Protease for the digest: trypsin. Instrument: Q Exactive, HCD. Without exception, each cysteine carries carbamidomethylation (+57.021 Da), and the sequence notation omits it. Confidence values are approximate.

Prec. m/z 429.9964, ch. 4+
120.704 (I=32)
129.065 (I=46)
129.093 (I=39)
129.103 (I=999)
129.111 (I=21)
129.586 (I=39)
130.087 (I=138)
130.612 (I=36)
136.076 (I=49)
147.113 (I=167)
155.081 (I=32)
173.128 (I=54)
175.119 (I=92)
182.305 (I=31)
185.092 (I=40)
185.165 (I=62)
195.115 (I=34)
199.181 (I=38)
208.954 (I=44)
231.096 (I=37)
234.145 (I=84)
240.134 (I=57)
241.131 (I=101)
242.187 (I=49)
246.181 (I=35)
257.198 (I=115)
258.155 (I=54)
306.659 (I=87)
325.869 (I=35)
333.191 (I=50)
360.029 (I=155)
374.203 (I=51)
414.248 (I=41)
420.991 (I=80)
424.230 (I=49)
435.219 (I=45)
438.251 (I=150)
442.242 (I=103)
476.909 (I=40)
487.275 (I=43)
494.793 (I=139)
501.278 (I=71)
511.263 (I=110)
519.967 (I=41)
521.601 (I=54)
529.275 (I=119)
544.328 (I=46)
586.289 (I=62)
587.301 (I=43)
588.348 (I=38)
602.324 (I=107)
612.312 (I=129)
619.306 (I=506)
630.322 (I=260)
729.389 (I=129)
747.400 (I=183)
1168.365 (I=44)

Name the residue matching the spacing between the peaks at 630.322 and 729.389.
The residue matching the gap of 99.067 is valine (V), residue mass 99.068.

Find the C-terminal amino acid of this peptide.
That is lysine (K).

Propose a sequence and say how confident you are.
* TRPSSTVIKKPSGGSSK 99%

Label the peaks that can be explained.
129.103 (y(1)-H2O) | 130.087 (y(1)-NH3) | 147.113 (y(1)) | 185.092 (internal-PS) | 234.145 (y(2)) | 241.131 (b(2)-NH3) | 242.187 (internal-IK) | 257.198 (internal-KK) | 258.155 (b(2)) | 306.659 (b(6)-H2O++) | 374.203 (y(8)++) | 414.248 (a(4)) | 424.230 (b(4)-H2O) | 435.219 (y(5)) | 438.251 (y(9)++) | 442.242 (b(4)) | 487.275 (y(15)+++) | 494.793 (y(10)++) | 501.278 (a(5)) | 511.263 (b(5)-H2O) | 529.275 (b(5)) | 544.328 (y(11)++) | 602.324 (a(6)) | 612.312 (b(6)-H2O) | 619.306 (y(7)) | 630.322 (b(6)) | 729.389 (b(7)) | 747.400 (y(8))

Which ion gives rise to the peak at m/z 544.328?
It is y(11)++ at m/z 544.328: the last 11 residues (VIKKPSGGSSK), charge 2+.

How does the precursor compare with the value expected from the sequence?
Against the calculated m/z of 429.9955, the error is +2.0 ppm.

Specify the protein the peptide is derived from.
Heterochromatin protein 1-binding protein 3 (HP1BP3, Q5SSJ5), residues 509 to 525.